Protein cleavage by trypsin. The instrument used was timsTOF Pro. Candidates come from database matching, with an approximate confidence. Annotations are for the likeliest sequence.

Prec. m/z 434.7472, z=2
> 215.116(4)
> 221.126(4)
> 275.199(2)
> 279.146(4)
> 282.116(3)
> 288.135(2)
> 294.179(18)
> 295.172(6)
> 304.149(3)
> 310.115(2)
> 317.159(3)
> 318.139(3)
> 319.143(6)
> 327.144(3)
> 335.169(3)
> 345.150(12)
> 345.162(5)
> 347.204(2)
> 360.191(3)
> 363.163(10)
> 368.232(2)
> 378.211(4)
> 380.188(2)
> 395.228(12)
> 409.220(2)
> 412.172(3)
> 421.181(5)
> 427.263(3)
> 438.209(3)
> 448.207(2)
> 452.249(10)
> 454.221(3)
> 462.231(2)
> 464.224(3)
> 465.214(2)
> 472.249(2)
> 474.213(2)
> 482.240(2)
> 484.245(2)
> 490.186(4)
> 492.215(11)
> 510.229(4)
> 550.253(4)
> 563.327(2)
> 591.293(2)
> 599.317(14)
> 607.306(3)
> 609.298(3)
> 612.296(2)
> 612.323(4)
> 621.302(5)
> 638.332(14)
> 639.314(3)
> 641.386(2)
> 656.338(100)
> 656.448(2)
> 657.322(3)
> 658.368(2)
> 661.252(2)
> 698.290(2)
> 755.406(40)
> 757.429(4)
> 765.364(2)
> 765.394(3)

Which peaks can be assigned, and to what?
y2 +FK 294.179
y3 +T 395.228
y4 +G 452.249
y5 +F 599.317
y6 +G 656.338
y7 +V 755.406
y7++ 378.211
y6-H2O 638.332
y6-NH3 639.314
internal GFGT 363.163

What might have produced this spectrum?
  LVGFGTFK (99%)

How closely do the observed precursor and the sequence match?
Since the calculated m/z is 434.7500, the error works out to -6.4 ppm.

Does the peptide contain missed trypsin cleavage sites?
No.

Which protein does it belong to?
DNA-binding protein HU (hup, B8GX11), residues 45 to 52.